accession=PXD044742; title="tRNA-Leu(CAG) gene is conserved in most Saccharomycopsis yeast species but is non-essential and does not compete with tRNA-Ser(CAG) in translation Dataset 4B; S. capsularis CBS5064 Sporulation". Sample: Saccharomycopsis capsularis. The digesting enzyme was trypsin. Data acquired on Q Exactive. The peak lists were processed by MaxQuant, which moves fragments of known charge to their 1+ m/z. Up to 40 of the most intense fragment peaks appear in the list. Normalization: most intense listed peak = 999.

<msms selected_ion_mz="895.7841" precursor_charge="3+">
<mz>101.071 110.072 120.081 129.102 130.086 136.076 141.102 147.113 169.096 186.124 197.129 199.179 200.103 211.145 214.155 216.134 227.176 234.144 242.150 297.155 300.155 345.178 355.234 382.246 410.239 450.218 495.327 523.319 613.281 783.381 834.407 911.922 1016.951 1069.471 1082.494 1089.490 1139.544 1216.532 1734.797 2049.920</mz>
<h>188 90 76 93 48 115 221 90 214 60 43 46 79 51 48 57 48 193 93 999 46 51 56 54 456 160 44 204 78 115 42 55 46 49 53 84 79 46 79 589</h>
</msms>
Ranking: {"PAQLLLPMSPNHGLFGNDGLYSESK": "99%"}
PTMs: none
Theoretical neutral mass: 2684.3268 Da
Error: +1.4 ppm
Backbone bonds with an ion: 13 of 24
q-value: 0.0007
Neutral mass: 2684.330 Da
Order not fixed by the main ion series: P1-A2, P7-S9, P10-L14, G16-D18, G19-L20, S22-E23
Identified fragments: imm Q 101.07 | imm H 110.07 | imm F 120.08 | y1-H2O 129.10 | y1-NH3 130.09 | imm Y 136.08 | a2 141.10 | y1 147.11 | b2 169.10 | int(LL-CO) 199.18 | int(AQ) 200.10 | int(LP) 211.15 | int(QL-CO) 214.16 | y2-H2O 216.13 | int(LL) 227.18 | y2 234.14 | int(QL) 242.15 | b3 297.16 | y3-H2O 345.18 | int(QLL) 355.23 | a4 382.25 | b4 410.24 | y4 450.22 | a5 495.33 | b5 523.32 | y5 613.28 | y7 783.38 | y19-NH3²⁺ 1016.95 | y10 1069.47 | y11 1216.53 | y16 1734.80 | y19 2049.92